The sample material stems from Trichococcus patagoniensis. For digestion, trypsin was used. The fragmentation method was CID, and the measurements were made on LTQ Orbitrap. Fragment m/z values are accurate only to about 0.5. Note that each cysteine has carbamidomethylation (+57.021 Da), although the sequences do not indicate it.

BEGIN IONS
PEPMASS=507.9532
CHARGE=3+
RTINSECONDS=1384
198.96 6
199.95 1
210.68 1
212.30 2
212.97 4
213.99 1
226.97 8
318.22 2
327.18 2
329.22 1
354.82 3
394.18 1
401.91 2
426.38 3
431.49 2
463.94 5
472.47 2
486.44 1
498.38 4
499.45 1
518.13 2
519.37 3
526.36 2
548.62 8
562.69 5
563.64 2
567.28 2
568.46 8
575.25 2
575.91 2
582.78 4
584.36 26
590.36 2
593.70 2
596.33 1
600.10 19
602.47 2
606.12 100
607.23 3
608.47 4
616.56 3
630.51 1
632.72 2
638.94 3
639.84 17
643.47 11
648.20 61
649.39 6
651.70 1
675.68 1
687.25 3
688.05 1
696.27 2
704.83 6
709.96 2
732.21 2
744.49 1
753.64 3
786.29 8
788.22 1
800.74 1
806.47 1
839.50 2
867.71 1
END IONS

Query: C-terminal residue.
Lysine (K)

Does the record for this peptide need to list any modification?
No, none to report.

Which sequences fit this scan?
LLQAGLSAEAIHGNK - 0.99

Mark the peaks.
426.38 -> b4 | 463.94 -> y9(2+) | 568.46 -> y5 | 584.36 -> y12(2+) | 648.20 -> y13(2+)